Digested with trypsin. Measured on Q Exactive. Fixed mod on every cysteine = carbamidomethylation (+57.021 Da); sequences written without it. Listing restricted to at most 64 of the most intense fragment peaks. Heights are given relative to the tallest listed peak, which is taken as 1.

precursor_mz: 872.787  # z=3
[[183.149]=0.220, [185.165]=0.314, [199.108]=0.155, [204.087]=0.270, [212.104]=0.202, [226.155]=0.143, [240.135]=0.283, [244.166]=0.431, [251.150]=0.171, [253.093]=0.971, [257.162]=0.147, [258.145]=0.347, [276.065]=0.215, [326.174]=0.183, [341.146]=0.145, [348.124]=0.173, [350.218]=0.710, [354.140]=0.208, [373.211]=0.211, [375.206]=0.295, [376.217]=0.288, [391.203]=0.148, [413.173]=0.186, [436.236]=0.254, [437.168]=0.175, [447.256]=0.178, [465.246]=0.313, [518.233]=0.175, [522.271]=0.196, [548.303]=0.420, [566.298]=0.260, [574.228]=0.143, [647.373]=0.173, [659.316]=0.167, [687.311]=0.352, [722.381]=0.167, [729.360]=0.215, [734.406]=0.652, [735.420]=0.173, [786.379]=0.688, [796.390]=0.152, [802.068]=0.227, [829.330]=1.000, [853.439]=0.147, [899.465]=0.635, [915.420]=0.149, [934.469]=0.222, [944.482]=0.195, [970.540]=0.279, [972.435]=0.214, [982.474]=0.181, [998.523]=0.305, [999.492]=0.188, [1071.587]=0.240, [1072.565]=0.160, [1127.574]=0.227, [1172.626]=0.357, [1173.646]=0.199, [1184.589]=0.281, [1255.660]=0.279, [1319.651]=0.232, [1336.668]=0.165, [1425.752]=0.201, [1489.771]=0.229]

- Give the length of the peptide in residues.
  24 residues long.

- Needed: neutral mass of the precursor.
  Neutral mass = 3 × (m/z − 1.00728) = 2615.339 Da.

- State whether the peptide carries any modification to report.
  Yep: oxidation on M13.

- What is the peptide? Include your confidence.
  * VIHDTYGIVEGLM[+15.9949]TTVHSVTATQK | confident, 99%

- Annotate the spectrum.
  185.165  a2
251.150  internal IH
253.093  internal HD
257.162  y2-18
258.145  y2-17
350.218  b3
354.140  internal HDT
373.211  internal VTAT
376.217  y3
436.236  y8^2+
437.168  internal DTYG
447.256  y4
465.246  b4
548.303  y5
566.298  b5
647.373  y6
729.360  b6
734.406  y7
786.379  b7
802.068  y22^3+
899.465  b8
970.540  y9
998.523  b9
1071.587  y10
1127.574  b10
1172.626  y11
1184.589  b11
1255.660  y12-64
1319.651  y12
1489.771  y14